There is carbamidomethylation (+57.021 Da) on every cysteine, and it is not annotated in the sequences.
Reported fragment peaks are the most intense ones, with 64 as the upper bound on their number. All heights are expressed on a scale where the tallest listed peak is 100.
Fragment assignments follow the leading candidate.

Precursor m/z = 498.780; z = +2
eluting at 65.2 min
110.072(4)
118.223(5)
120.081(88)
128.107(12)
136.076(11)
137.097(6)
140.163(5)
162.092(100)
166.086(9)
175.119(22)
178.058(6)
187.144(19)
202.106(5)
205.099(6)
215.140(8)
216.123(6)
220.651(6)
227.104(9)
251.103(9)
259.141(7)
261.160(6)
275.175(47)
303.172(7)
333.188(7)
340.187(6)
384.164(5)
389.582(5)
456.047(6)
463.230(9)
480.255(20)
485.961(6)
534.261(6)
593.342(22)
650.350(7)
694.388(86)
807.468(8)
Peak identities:
y1 +R 175.119
y3 +GT 333.188
y4 +F 480.255
y5 +I 593.342
y6 +T 694.388
y7 +I 807.468
b2 +[Acetyl]-FI 303.172
y2-17 259.141
y4-17 463.230
a1 162.092
a2 275.175
internal IT-28 187.144
internal FG 205.099
internal IT 215.140
internal IF 261.160
F immonium 120.081
Interpretation: [Acetyl]-FITIFGTR
Confidence: very high, 99%
Also possible: -
Modified residues: acetylation on the N-terminus; Bond coverage: 6 of 7; Source protein: Annexin A5 (ANXA5, P08758); Protein positions: 194-201; Taxon: Homo sapiens

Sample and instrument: The analysed material came from Homo sapiens. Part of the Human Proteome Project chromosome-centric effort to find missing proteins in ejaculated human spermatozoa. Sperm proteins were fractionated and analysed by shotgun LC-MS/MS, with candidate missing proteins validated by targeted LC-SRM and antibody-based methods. Proteins were proteolysed with trypsin. Fragment ions were generated by HCD.